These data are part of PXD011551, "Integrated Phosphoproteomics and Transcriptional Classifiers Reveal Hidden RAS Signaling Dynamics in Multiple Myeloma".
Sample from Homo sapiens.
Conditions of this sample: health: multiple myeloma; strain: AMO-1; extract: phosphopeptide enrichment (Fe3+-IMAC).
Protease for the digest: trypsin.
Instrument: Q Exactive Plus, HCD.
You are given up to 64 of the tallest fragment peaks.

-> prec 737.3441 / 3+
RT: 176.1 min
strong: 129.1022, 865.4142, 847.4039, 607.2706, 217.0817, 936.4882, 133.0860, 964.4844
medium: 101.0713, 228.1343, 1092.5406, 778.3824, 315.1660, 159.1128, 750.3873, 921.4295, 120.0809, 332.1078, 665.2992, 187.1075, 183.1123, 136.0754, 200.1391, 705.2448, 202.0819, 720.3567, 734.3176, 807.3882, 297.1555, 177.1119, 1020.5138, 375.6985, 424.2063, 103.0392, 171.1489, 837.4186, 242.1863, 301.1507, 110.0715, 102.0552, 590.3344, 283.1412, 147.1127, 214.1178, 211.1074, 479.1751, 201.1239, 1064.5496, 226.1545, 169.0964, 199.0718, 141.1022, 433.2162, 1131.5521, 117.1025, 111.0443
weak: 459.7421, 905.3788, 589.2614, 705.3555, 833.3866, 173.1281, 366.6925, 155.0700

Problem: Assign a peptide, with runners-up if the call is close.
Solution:
#1 GSYRGGSISVQVNSIKFDS(ph)E	0.99

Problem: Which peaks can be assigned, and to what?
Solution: y5 = 705.2448 | b7 = 665.2992 | b8 +I = 778.3824 | b9 +S = 865.4142 | b10 +V = 964.4844 | b11 +Q = 1092.5406 | y2-H3PO4 = 217.0817 | y3-H3PO4 = 332.1078 | y4-H3PO4 = 479.1751 | y5-H3PO4 = 607.2706 | y6-H3PO4 = 720.3567 | y7-H3PO4 = 807.3882 | y8-H3PO4 = 921.4295 | b9-H2O = 847.4039 | b9-H2O²⁺ = 424.2063 | a8 = 750.3873 | a9 = 837.4186 | a10 = 936.4882 | a11 = 1064.5496 | int(SV-CO) = 159.1128 | int(SV-H2O) = 169.0964 | int(SI-CO) = 173.1281 | int(SI-H2O) = 183.1123 | int(SV) = 187.1075 | int(VQ-CO) = 200.1391 | int(SI) = 201.1239 | int(NS) = 202.0819 | int(VN) = 214.1178 | int(VQ) = 228.1343 | int(IK) = 242.1863 | int(VNS-H2O) = 283.1412 | int(SVQ-H2O) = 297.1555 | int(VNS) = 301.1507 | int(SVQ) = 315.1660 | Imm-Q = 101.0713 | Imm-E = 102.0552 | Imm-F = 120.0809 | Imm-Y = 136.0754

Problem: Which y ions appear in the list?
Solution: y5.